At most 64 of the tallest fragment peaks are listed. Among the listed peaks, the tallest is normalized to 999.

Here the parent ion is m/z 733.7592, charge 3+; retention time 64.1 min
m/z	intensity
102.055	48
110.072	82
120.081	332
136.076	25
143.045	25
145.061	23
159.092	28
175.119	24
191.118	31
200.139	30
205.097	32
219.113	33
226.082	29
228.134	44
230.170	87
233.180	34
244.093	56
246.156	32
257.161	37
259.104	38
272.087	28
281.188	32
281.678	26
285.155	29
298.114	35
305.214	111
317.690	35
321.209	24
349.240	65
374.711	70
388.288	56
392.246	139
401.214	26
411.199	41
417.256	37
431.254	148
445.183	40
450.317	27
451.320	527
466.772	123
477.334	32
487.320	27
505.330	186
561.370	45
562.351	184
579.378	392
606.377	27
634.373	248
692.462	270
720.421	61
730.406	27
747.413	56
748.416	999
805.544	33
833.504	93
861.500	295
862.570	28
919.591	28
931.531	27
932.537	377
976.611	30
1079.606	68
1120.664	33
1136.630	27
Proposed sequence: [TMTpro]-SIENIAFGSGGGLLQK[TMTpro] (very high, 99%)
Chemical formula: C86[13C]14H165N21[15N]4O29 | Calculated monoisotopic mass: 2198.2556 Da | Bonds covered: 15 of 15 | Source protein: Nicotinamide phosphoribosyltransferase (NAMPT, P43490) | Position in protein: 374-389 | Protein's organism: Homo sapiens | Stretches of unproven order: none
Fragment ions: 102.055 [E immonium], 120.081 [F immonium], 145.061 [GS internal], 191.118 [AF-CO internal], 200.139 [NI-CO internal], 205.097 [FG internal], 219.113 [AF internal], 226.082 [EN-H2O internal], 228.134 [NI internal], 244.093 [EN internal], 259.104 [GSGG internal], 281.678 [y2-NH3++], 285.155 [GGGL internal], 305.214 [intact tag], 392.246 [b1], 451.320 [y1], 477.334 [a2], 487.320 [b2-H2O], 505.330 [b2], 561.370 [y2-H2O], 562.351 [y2-NH3], 579.378 [y2], 606.377 [a3], 634.373 [b3], 692.462 [y3], 720.421 [a4], 730.406 [b4-H2O], 748.416 [b4], 805.544 [y4], 833.504 [a5], 861.500 [b5], 862.570 [y5], 919.591 [y6], 932.537 [b6], 976.611 [y7], 1079.606 [b7], 1120.664 [y9], 1136.630 [b8]

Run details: Sample from Homo sapiens. Sample details: strain: PC3; fraction: 17. Proteins were digested with trypsin. Spectra were acquired by HCD fragmentation; the instrument was Q Exactive.